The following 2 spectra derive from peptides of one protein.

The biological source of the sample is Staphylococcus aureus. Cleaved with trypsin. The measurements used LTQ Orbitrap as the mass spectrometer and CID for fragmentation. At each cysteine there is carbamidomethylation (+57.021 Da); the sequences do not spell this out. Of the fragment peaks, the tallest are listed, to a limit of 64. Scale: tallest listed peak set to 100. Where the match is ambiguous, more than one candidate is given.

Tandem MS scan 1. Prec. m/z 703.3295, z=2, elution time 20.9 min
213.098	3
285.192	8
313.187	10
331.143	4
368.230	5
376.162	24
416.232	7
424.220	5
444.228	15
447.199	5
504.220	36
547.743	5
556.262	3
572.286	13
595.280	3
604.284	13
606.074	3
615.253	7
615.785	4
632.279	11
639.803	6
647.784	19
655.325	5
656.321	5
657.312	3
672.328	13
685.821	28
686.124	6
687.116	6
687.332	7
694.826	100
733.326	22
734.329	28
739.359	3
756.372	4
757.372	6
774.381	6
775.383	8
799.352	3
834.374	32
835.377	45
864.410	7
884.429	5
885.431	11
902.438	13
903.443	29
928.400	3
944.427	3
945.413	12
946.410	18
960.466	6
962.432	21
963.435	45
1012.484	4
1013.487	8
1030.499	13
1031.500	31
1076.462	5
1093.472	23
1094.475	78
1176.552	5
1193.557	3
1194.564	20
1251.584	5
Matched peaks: 213.098 (y2), 285.192 (a4), 313.187 (b4), 376.162 (y3), 416.232 (a5), 444.228 (b5), 447.199 (y4), 504.220 (y5), 572.286 (b6), 615.253 (y6-17), 632.279 (y6), 655.325 (b7-18), 733.326 (y7), 756.372 (b8-18), 774.381 (b8), 834.374 (y8), 884.429 (b9-18), 902.438 (b9), 944.427 (y9-18), 945.413 (y9-17), 962.432 (y9), 1012.484 (b11-18), 1030.499 (b11), 1093.472 (y10), 1193.557 (b12)
Call: AGAIMQTTQGAYGH
ID confidence: very high, 99%

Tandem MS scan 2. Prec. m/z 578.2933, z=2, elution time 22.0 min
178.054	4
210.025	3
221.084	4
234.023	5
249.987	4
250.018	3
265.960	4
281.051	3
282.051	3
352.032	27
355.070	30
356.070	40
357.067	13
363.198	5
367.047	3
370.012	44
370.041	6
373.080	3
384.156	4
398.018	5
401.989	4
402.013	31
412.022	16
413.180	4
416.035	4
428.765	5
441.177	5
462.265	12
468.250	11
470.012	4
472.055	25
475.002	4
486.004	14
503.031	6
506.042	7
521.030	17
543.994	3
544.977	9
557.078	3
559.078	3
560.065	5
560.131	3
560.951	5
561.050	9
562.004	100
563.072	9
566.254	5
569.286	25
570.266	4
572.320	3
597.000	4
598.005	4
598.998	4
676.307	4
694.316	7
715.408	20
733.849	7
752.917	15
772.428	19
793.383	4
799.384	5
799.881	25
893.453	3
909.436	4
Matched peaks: 363.198 (y3), 384.156 (b3), 413.180 (a4), 441.177 (b4), 462.265 (y4), 468.250 (y9^2), 569.286 (prec-18^2), 676.307 (b7-18), 694.316 (b7), 715.408 (y7), 772.428 (y8), 793.383 (b8)
Call: YGYGPGVVTSR
ID confidence: very high, 99%

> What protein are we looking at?
Staphylococcal secretory antigen ssaA2 (ssaA2, Q99RX4).

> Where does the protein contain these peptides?
AGAIMQTTQGAYGH (210-223), YGYGPGVVTSR (243-253).

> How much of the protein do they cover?
9% of the sequence (25 out of 267 residues).